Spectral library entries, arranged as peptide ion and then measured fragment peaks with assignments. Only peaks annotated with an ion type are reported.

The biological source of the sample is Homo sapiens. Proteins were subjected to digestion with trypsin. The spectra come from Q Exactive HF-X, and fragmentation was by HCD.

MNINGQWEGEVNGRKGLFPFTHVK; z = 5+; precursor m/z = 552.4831
```
246.090 1.000 <b2>
728.408 0.999 <y6>
596.331 0.993 <y16^3+ isotope>
595.996 0.819 <y16^3+>
893.490 0.565 <y16^2+>
364.707 0.528 <y6^2+>
750.923 0.483 <y13^2+>
639.009 0.454 <y17^3+>
800.460 0.396 <y14^2+>
200.139 0.306 <int. NI-28>
359.174 0.301 <b3>
228.133 0.270 <int. NI>
246.181 0.269 <y2>
530.234 0.261 <b5>
641.271 0.258 <b6-17>
958.014 0.219 <y17^2+>
701.036 0.218 <y18^3+>
658.296 0.212 <b6>
473.214 0.197 <b4>
631.354 0.189 <y5>
484.288 0.189 <y4>
533.973 0.154 <y14^3+>
229.063 0.139 <b2-17>
949.495 0.133 <y17-17^2+>
513.211 0.125 <b5-17>
875.469 0.120 <y7>
876.456 0.112 <y23^3+>
```
How sure: 0.99

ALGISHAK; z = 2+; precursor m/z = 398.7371
```
157.134 1.000 <a2>
86.097 0.849 <immonium L/I>
84.082 0.540 <immonium K-17>
129.103 0.454 <y1-18>
612.348 0.409 <y6>
110.072 0.331 <immonium H>
185.129 0.223 <b2>
147.113 0.174 <y1>
442.243 0.100 <y4>
130.087 0.086 <y1-17>
355.210 0.063 <y3>
395.203 0.054 <int. GISH>
363.215 0.050 <y7^2+>
306.675 0.044 <y6^2+>
242.148 0.042 <b3>
101.108 0.035 <immonium K>
218.149 0.035 <y2>
60.045 0.034 <immonium S>
```
How sure: 0.99

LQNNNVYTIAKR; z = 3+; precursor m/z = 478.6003
```
136.075 1.000 <immonium Y>
175.118 0.658 <y1>
751.443 0.640 <y6>
588.387 0.443 <y5>
242.148 0.242 <b2>
225.122 0.222 <b2-17>
374.247 0.216 <y3>
487.331 0.196 <y4>
652.341 0.193 <y11-17^2+>
101.071 0.138 <immonium Q>
596.821 0.138 <y10^2+>
584.278 0.123 <b5>
```
How sure: 0.99

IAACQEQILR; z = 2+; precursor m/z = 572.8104
```
86.097 1.000 <immonium L/I>
185.128 0.438 <b2>
960.494 0.397 <y8>
157.133 0.339 <a2>
175.119 0.263 <y1>
1031.526 0.202 <y9>
889.453 0.201 <y7>
101.071 0.170 <immonium Q>
658.385 0.113 <y5>
84.045 0.102 <immonium E-18>
256.164 0.097 <b3>
786.444 0.088 <y6>
288.202 0.073 <y2>
102.055 0.071 <immonium E>
529.346 0.065 <y4>
175.054 0.047 <int. AC>
246.090 0.046 <int. AAC>
115.087 0.045 <int. AA-28>
355.234 0.044 <int. QIL>
384.726 0.042 <y6-18^2+>
143.081 0.039 <int. AA>
401.288 0.034 <y3>
```
How sure: 0.99